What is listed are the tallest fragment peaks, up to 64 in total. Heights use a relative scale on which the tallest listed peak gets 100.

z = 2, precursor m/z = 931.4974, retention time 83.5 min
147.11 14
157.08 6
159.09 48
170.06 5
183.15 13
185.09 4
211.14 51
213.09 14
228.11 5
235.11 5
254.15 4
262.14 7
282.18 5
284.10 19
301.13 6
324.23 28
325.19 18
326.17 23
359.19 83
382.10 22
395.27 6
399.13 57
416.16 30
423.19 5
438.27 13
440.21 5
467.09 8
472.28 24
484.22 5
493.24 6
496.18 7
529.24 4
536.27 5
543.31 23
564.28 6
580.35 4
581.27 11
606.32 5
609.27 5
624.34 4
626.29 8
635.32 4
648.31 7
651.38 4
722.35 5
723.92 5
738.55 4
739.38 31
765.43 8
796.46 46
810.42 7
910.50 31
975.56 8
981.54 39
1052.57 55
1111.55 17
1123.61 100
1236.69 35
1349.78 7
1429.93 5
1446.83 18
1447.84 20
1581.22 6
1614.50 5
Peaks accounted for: 147.11 (y1 +K) | 262.14 (y2 +D) | 359.19 (y3 +P) | 472.28 (y4 +L) | 543.31 (y5 +A) | 796.46 (y8 +PGV) | 910.50 (y9 +N) | 981.54 (y10 +A) | 1052.57 (y11 +A) | 1123.61 (y12 +A) | 1236.69 (y13 +I) | 1349.78 (y14 +L) | 1446.83 (y15 +P) | 723.92 (y15++) | 301.13 (b2 +WN) | 416.16 (b3 +D) | 626.29 (b5 +PL) | 739.38 (b6 +I) | 810.42 (b7 +A) | 284.10 (b2-NH3) | 399.13 (b3-NH3) | 496.18 (b4-NH3) | 609.27 (b5-NH3) | 722.35 (b6-NH3) | 183.15 (int(PL-CO)) | 185.09 (int(DP-CO)) | 211.14 (int(PL)) | 213.09 (int(DP)) | 254.15 (int(PGV)) | 282.18 (int(ALP)) | 324.23 (int(PLI)) | 325.19 (int(PGVA)) | 326.17 (int(DPL)) | 395.27 (int(PLIA)) | 438.27 (int(PGVAL)) | 440.21 (int(NDPL)) | 159.09 (immonium W) | 1447.84 (y15 iso1)
Best hit: WNDPLIAAANPGVALPDK (confidence 99%)
Theoretical neutral mass: 1860.9734 Da | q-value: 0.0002 | Source protein: Phosphate-binding protein PstS (THSYN_30830, A0A2K8UII5) | Taxon: Candidatus Thiodictyon | Observed mass: 1860.980 Da

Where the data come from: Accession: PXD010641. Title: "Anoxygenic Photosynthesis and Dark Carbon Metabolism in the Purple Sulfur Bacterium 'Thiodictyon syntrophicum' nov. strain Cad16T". Sample organism: Candidatus Thiodictyon syntrophicum str. Cad16. Purple sulfur bacterium str. Cad16T cultures were incubated in dialysis bags in the Lake Cadagno chemocline for three months. Samples were taken during day (light) and night (dark) to compare the proteome by label-free quantitative proteomics. Recorded for this sample: strain: Cad16T; genome: GCA_002813775.1; material: cells from in situ dialysis bag culture; medium: autotrophic Pfennig's medium II; setting: Lake Cadagno chemocline, in situ. Protease: trypsin. Instrument: Q Exactive; fragmentation: HCD.